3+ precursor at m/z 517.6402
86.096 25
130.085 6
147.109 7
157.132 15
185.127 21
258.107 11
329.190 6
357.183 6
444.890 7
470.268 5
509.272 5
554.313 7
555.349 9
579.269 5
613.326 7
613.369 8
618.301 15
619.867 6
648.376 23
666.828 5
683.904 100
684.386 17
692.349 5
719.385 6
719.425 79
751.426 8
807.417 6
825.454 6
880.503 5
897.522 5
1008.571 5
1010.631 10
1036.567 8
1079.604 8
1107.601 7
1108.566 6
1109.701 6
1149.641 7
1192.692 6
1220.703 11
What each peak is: 613.369 [y6], 897.522 [y8 +QR], 555.349 [y10^2 +VI], 619.867 [y11^2 +E], 648.376 [y12^2 +G], 683.904 [y13^2 +A], 719.425 [y14^2 +A], 185.127 [b2 +IA], 130.085 [y1-NH3], 880.503 [y8-NH3], 1220.703 [y11-H2O], 157.132 [a2], 258.107 [int(AGE)], 86.096 [imm. L/I]
Leading candidate: IAAGEVIQRPANAIK [firm]
PTMs: none; Chemical formula: C68H119N21O20; Calculated mass: 1549.8940 Da; Error: +3.1 ppm; Protein: DNA mismatch repair protein Mlh1 (MLH1, P40692); Location: 19-33; Taxon: Homo sapiens

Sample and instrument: In terms of species, the sample is from Homo sapiens. Experimental condition: strain: 414C2 induced pluripotent stem cell line; material: cells. Peptides were generated by digestion with trypsin. MS used: TripleTOF 5600.